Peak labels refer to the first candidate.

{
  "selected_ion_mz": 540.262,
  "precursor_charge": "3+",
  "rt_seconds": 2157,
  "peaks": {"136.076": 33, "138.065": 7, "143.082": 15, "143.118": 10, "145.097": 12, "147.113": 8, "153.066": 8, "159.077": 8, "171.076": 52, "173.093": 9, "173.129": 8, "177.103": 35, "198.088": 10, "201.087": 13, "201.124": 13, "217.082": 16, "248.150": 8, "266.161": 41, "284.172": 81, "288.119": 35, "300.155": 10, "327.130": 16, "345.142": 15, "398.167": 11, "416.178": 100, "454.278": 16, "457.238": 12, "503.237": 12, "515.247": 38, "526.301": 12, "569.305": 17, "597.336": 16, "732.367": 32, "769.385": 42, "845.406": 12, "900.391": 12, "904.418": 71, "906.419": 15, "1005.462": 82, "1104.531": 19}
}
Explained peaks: y_1 (147.113) | y_2 (284.172) | y_4 (454.278) | y_5 (569.305) | y_6 (732.367) | y_8 (904.418) | y_9 (1005.462) | y_9²⁺ (503.237) | y_10 (1104.531) | b_3 (345.142) | b_4 (416.178) | b_5 (515.247) | y_2-H2O (266.161) | b_2-H2O (198.088) | b_3-H2O (327.130) | b_4-H2O (398.167) | internal TG (159.077) | internal EA-CO (173.093) | internal VT-CO (173.129) | internal EA (201.087) | internal VT (201.124) | internal SE (217.082) | internal SEA (288.119) | internal EAV (300.155) | imm Y (136.076)
Proposed peptides:
* [+57.0215]-ASEAVVTGDYDAVHK, likely

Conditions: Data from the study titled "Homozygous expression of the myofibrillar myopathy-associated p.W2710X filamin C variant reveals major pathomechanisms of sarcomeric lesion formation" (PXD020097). The biological material was derived from Mus musculus. Recorded for this sample: material: soleus muscle fiber sarcoplasm, laser-microdissected; extract: tryptic digest. The digestion used trypsin. The mass spectrometer used for acquisition was Q Exactive.